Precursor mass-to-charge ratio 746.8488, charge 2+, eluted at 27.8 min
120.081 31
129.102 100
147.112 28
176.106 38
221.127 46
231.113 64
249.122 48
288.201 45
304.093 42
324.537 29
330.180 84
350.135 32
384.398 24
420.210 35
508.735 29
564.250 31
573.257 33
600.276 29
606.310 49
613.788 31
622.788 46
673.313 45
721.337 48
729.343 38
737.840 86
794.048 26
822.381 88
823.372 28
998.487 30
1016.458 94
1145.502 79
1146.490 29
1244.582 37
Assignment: FTVEGHTDSVGSEK [confident]
Theoretical neutral mass: 1491.6842 Da; Mass error: -0.7 ppm; Explained intensity: 76%; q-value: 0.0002; Neutral mass: 1491.683 Da; Order taken from the database: G5-H6, S9-V10, G11-E13
Marked peaks:
y1-18: 129.102
y10: 1016.458
y8: 822.381
precursor-18(2+): 737.840
b3-18: 330.180
y11: 1145.502
b2-18: 231.113
y6: 606.310
b2: 249.122
y7: 721.337
a2: 221.127
y12(2+): 622.788
y13(2+): 673.313
y12: 1244.582
y4: 420.210
y11(2+): 573.257
y11-18(2+): 564.250
imm. F: 120.081
y12-18(2+): 613.788
b12-18(2+): 600.276
y10(2+): 508.735
y1: 147.112

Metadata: organism=Maribacter sp. MAR_2009_72. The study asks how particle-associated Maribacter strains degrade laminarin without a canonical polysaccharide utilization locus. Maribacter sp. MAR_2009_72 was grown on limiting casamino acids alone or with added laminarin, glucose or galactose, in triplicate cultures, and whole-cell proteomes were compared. Experimental condition: strain: MAR_2009_72 (DSM 29384); material: cells; medium: HaHa_100V with 0.3 g/L casamino acids; treatment: galactose; dose: 2 g/L; time: harvest at OD600 0.25. Proteolysis was carried out with trypsin. Run on Q Exactive HF, fragmented with HCD.